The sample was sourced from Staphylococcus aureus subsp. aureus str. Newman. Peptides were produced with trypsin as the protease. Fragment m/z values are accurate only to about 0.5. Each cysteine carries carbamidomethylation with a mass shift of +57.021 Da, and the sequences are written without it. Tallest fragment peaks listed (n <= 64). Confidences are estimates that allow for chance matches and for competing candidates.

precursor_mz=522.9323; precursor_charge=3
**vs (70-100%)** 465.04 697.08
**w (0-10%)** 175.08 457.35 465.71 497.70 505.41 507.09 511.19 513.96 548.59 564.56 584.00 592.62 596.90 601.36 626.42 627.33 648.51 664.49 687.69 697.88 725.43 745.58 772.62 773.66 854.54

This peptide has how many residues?
14 residues long.

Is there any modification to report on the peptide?
The answer is no.

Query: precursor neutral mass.
Using (m/z − 1.00728) × 3, the mass is 1565.775 Da.

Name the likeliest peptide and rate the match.
SSPEAIKEVFNMSK
Est. probability: 99%

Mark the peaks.
465.04 [y12 3+] | 584.00 [y10 2+] | 626.42 [y5] | 627.33 [y5 M+1] | 648.51 [y11 2+] | 697.08 [y12 2+]